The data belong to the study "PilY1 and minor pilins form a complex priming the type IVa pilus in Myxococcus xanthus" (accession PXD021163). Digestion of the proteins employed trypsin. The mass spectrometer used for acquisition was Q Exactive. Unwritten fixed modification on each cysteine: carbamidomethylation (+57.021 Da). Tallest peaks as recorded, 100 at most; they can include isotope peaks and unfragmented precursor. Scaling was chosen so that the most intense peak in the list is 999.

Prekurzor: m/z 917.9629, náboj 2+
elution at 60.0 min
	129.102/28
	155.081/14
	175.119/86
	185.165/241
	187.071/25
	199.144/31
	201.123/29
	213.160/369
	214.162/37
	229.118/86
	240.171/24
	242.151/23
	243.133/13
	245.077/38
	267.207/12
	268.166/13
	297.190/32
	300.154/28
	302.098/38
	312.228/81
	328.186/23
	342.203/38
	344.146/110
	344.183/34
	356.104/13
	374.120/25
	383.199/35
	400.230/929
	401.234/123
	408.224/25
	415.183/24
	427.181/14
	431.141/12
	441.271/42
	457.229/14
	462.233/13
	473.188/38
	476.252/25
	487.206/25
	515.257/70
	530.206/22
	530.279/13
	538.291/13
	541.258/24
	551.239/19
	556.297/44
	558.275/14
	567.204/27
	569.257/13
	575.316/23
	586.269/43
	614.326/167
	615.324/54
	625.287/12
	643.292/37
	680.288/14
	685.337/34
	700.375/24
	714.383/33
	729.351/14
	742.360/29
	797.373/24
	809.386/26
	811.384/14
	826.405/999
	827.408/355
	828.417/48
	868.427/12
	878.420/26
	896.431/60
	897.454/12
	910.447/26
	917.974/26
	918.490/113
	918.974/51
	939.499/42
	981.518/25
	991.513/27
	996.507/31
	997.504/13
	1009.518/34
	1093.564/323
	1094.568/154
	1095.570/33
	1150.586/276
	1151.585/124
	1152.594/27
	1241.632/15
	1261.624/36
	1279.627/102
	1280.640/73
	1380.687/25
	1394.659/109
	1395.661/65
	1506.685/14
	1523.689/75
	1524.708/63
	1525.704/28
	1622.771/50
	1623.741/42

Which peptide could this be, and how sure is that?
1. LVVEDEGPGIPDVDPQR | very strong, 99%

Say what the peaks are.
[(155.081, "internal GP"), (175.119, "y1"), (185.165, "a2"), (187.071, "internal EG"), (199.144, "internal VV"), (201.123, "internal VE-CO"), (213.160, "b2"), (214.162, "b2 M+1"), (229.118, "internal VE"), (245.077, "internal ED"), (268.166, "internal PGI"), (302.098, "internal DEG"), (312.228, "b3"), (328.186, "internal VVE"), (344.146, "internal VED"), (374.120, "internal EDE"), (383.199, "y3-NH3"), (400.230, "y3"), (401.234, "y3 M+1"), (427.181, "internal PDVD"), (431.141, "internal EDEG"), (441.271, "b4"), (473.188, "internal VEDE"), (515.257, "y4"), (538.291, "b5-H2O"), (556.297, "b5"), (614.326, "y5"), (615.324, "y5 M+1"), (685.337, "b6"), (729.351, "y6"), (742.360, "b7"), (809.386, "y7-NH3"), (826.405, "y7"), (827.408, "y7 M+1"), (828.417, "y7 M+2"), (878.420, "b9-H2O"), (896.431, "b9"), (981.518, "a10"), (991.513, "b10-H2O"), (996.507, "y9"), (997.504, "y9 M+1"), (1009.518, "b10"), (1093.564, "y10"), (1094.568, "y10 M+1"), (1095.570, "y10 M+2"), (1150.586, "y11"), (1151.585, "y11 M+1"), (1152.594, "y11 M+2"), (1261.624, "y12-H2O"), (1279.627, "y12"), (1280.640, "y12 M+1"), (1394.659, "y13"), (1395.661, "y13 M+1"), (1523.689, "y14"), (1622.771, "y15")]

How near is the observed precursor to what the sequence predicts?
We calculate m/z 917.9627, so the error is +0.2 ppm.

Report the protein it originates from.
histidine kinase (MXAN_6015, Q1CZM3), residues 475 to 491.